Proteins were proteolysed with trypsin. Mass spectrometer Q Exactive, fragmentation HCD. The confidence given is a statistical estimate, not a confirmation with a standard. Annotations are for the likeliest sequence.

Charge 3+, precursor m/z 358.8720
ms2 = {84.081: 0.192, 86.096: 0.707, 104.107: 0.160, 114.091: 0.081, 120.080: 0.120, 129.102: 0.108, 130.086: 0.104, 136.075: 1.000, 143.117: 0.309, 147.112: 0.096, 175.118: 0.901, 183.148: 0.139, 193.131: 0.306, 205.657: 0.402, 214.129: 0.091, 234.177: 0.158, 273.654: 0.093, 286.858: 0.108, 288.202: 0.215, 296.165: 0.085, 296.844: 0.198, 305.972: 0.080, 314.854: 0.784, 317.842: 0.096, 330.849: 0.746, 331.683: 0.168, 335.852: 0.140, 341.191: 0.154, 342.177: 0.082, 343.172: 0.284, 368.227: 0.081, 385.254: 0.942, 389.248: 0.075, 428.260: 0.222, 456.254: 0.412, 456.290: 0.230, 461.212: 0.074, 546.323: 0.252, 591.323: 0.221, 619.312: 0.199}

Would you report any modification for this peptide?
Negative.

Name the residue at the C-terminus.
R, that is, arginine.

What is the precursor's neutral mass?
From (m/z − 1.00728) × 3 we get 1073.594 Da.

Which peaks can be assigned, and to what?
86.096: imm L/I; 136.075: imm Y; 175.118: y1; 193.131: y3^2+; 214.129: b2; 288.202: y2; 343.172: b3; 368.227: y3-NH3; 385.254: y3; 428.260: a4; 456.254: b4; 456.290: y4; 591.323: a5; 619.312: b5

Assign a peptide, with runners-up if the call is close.
GREIYAPIR
P(correct): 0.99

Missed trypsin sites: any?
1 missed, following R2.